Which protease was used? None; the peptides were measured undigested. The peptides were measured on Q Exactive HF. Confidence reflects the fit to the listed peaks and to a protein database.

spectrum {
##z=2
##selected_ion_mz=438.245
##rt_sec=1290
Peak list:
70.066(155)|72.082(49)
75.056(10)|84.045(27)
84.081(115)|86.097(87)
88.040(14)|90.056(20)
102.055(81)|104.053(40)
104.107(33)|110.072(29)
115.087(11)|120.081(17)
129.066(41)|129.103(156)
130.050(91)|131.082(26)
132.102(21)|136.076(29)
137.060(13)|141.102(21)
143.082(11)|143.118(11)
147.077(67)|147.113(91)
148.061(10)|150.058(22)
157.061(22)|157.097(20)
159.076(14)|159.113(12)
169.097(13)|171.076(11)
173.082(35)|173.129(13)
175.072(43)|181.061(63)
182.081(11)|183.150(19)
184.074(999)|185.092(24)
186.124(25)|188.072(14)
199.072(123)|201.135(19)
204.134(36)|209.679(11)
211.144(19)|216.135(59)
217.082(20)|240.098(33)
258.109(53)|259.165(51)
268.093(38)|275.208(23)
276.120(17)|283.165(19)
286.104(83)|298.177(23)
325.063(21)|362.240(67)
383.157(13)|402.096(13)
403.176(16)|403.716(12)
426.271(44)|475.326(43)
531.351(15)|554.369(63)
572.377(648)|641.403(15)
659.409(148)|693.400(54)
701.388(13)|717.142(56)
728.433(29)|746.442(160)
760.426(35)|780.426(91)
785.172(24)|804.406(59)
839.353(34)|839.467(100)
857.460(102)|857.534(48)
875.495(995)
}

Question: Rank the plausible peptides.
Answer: [Acetyl]-SSSPLSKK [very high]

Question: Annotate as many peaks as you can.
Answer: 70.066 -> immonium P, 84.081 -> immonium K-NH3, 86.097 -> immonium L/I, 102.055 -> a1, 129.103 -> y1-H2O, 130.050 -> b1, 147.113 -> y1, 199.072 -> b2-H2O, 217.082 -> b2, 275.208 -> y2, 276.120 -> a3, 286.104 -> b3-H2O, 298.177 -> int SPL, 362.240 -> y3, 383.157 -> b4-H2O, 426.271 -> int PLSK, 475.326 -> y4, 554.369 -> y5-H2O, 572.377 -> y5, 641.403 -> y6-H2O, 659.409 -> y6, 728.433 -> y7-H2O, 746.442 -> y7

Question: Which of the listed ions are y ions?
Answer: y1, y2, y3, y4, y5, y6 and y7.